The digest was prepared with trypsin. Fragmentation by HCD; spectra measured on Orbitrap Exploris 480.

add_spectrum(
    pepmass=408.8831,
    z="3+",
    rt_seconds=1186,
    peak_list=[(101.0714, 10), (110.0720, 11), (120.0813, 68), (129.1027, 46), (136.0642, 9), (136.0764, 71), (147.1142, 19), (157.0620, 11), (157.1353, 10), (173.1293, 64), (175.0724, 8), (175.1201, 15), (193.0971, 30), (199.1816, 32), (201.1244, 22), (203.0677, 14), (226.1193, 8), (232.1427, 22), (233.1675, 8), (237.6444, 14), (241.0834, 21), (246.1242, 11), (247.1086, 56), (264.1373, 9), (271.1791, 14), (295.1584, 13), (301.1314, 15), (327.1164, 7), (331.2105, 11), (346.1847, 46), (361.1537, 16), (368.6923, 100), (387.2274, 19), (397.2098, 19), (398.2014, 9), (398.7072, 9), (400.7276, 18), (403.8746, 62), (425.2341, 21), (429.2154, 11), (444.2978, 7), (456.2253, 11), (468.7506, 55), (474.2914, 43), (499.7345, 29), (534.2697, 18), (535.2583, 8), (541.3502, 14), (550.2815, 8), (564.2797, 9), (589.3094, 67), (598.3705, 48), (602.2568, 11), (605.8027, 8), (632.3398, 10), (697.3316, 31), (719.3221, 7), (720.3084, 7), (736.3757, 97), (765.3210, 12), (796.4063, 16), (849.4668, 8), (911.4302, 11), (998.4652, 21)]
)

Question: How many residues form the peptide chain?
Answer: Residue count: 10.

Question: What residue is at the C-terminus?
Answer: The residue is lysine (K).

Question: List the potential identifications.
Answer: ILSDVYHYSK (prob. 99%)

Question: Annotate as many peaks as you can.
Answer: 110.0720 = H immonium, 129.1027 = y1-H2O, 136.0764 = Y immonium, 147.1142 = y1, 199.1816 = a2, 397.2098 = y3, 398.7072 = y6++, 456.2253 = y7++, 499.7345 = y8++, 534.2697 = y4, 697.3316 = y5, 796.4063 = y6, 911.4302 = y7, 998.4652 = y8
Looks chimeric with: QYSIFDKNGR/3 at m/z 409.88, with 175.1201 = y1, 232.1427 = y2, 346.1847 = y3, 589.3094 = y5, 736.3757 = y6, 849.4668 = y7